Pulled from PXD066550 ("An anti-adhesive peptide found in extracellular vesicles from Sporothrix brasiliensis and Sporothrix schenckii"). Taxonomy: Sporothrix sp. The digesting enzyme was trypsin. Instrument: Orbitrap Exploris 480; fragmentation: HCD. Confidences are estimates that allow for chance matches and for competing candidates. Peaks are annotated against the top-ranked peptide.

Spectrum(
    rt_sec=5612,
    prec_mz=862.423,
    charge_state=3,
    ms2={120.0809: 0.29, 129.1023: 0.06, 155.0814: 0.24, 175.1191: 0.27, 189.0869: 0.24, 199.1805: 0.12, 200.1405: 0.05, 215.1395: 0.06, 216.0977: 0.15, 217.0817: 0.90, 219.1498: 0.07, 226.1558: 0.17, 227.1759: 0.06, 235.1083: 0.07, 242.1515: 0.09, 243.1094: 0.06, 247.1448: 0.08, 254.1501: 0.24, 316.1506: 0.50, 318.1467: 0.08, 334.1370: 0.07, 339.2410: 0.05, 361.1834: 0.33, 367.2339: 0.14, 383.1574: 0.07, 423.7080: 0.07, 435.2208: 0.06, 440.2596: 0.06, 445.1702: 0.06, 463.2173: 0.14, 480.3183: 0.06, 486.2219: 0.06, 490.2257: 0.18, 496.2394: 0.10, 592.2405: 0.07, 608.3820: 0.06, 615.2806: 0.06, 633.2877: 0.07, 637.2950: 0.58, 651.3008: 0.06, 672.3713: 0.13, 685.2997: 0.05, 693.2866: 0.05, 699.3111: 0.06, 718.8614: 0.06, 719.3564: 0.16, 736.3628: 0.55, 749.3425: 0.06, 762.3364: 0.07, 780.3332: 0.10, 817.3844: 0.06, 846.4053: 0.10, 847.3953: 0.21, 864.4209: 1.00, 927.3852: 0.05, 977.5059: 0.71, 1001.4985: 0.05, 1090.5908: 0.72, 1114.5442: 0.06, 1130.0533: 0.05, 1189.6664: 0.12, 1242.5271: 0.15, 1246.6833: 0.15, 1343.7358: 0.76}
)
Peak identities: 120.0809: immonium F, 155.0814: PG internal, 175.1191: y(1)+, 189.0869: a(2)+, 199.1805: LI-CO internal, 217.0817: b(2)+, 219.1498: VF-CO internal, 227.1759: LI internal, 235.1083: FS internal, 242.1515: IQ internal, 243.1094: NQ internal, 247.1448: VF internal, 254.1501: PGV internal, 316.1506: b(3)+, 361.1834: y(3)+, 367.2339: PGVL internal, 423.7080: y(7)-H2O++, 435.2208: a(4)+, 445.1702: SDNQ internal, 463.2173: b(4)+, 480.3183: PGVLI internal, 490.2257: y(4)+, 633.2877: b(6)-H2O+, 637.2950: y(5)+, 651.3008: b(6)+, 672.3713: y(12)++, 736.3628: y(6)+, 846.4053: y(7)-H2O+, 847.3953: y(7)-NH3+, 864.4209: y(7)+, 977.5059: y(8)+, 1090.5908: y(9)+, 1189.6664: y(10)+, 1242.5271: b(11)+, 1246.6833: y(11)+, 1343.7358: y(12)+
Interpretation: SEVFSTFSDNQPGVLIQVFEGER
Match confidence: 0.99
Modifications: none
Molecular formula: C115H173N29O39
Matched intensity: 82%
Bonds covered: 15 of 22
Measured neutral mass: 2584.247 Da
Order not fixed by the main ion series: S1-E2, S5-T6, F7-Q11, G21-E22